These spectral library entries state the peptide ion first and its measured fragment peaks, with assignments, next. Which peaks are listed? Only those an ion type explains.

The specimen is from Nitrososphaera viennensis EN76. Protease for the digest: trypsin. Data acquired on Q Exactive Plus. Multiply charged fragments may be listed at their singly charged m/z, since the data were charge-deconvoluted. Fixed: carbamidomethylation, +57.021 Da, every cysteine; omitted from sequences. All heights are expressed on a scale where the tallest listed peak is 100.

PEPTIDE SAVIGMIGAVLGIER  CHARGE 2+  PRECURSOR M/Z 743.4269
213.1584,6.0 <int VI>
258.1448,60.5 <b3+>
428.2517,9.1 <b5+>
474.2670,18.1 <y4+>
541.2829,4.5 <b6-H2O+>
559.2925,16.9 <b6+>
587.3532,13.5 <y5+>
672.3793,5.3 <b7+>
686.4132,6.8 <y6+>
757.4544,8.7 <y7+>
814.4791,100.0 <y8+>
927.5716,37.3 <y9+>
1058.5961,15.9 <y10+>
1115.6241,99.1 <y11+>
1228.7117,18.0 <y12+>
Confidence: 99%

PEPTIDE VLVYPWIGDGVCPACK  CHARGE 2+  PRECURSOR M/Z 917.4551
136.0757,8.0 <imm Y>
147.1129,1.7 <y1+>
159.0916,4.2 <imm W>
185.1649,21.9 <a2+>
213.1597,86.9 <b2+>
233.1284,2.9 <int YP-CO>
235.1440,8.7 <int VY-CO>
256.1444,11.6 <int PW-CO>
261.1233,2.7 <int YP>
263.1389,7.2 <int VY>
284.1393,29.0 <int PW>
307.1434,8.3 <y2+>
312.2282,55.4 <b3+>
329.1265,3.7 <int CPA>
376.2229,5.4 <int LVY>
378.1804,1.8 <y3+>
397.2231,9.5 <int PWI>
447.2027,5.4 <int YPW>
475.2330,28.9 <y4+>
560.2878,2.3 <int YPWI>
569.2712,4.2 <int PWIGD>
618.2429,2.2 <y5-NH3+>
635.2634,17.9 <y5+>
791.3532,25.5 <y7+>
906.3776,5.9 <y8+>
963.4012,48.3 <y9+>
1076.4854,24.8 <y10+>
1262.5654,13.3 <y11+>
1341.6000,3.2 <y12-H2O+>
1359.6187,100.0 <y12+>
1522.6831,20.9 <y13+>
1621.7493,2.9 <y14+>
Confidence: 99%

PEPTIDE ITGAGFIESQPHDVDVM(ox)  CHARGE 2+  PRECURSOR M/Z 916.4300
166.0533,62.4 <y1+>
187.1438,27.3 <a2+>
197.1291,8.9 <b2-H2O+>
215.1392,44.3 <b2+>
230.1133,16.6 <int TGA>
235.1191,7.2 <int PH>
254.1499,46.9 <b3-H2O+>
265.1214,24.3 <y2+>
272.1600,26.3 <b3+>
287.1356,13.0 <int TGAG>
315.2029,11.5 <a4+>
333.1553,11.7 <int GAGF>
343.1972,18.2 <b4+>
372.2229,18.2 <a5+>
400.2203,9.6 <b5+>
519.2933,23.9 <a6+>
529.2750,38.1 <b6-H2O+>
547.2900,44.8 <b6+>
564.2411,32.0 <int PHDVD>
663.3080,27.5 <int PHDVDV>
731.2983,7.9 <y6+>
764.3564,20.9 <y7-CH4SO+>
828.3563,100.0 <y7+>
1043.4413,44.4 <y9+>
1108.4929,9.9 <y10-CH4SO+>
1154.4796,13.8 <y10-H2O+>
1172.4830,62.0 <y10+>
1267.5657,13.1 <y11-H2O+>
1285.5735,48.9 <y11+>
1353.6318,9.8 <b13+>
1432.6387,7.8 <y12+>
1489.6674,21.0 <y13+>
Confidence: 99%

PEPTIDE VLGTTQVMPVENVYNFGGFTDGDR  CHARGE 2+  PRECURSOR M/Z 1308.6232
230.1139,2.5 <int TQ>
329.1818,4.7 <int TQV>
347.1676,19.7 <y3+>
371.2289,1.6 <b4+>
454.2625,2.5 <b5-H2O+>
539.2824,2.0 <int PVENV>
563.2410,1.8 <y5+>
582.3267,6.6 <b6-H2O+>
600.3416,9.1 <b6+>
681.3954,5.9 <b7-H2O+>
699.4011,7.2 <b7+>
767.3254,1.7 <y7+>
812.4373,4.1 <b8-H2O+>
824.3563,8.6 <y8+>
830.4389,2.7 <b8+>
971.4127,4.5 <y9+>
1085.4639,4.0 <y10+>
1248.5289,18.7 <y11+>
1461.6407,6.6 <y13+>
1590.6779,7.9 <y14+>
1769.7606,5.9 <y16-NH3+>
1786.8035,100.0 <y16+>
1900.8306,1.7 <y17-NH3+>
1917.8591,25.2 <y17+>
Confidence: 99%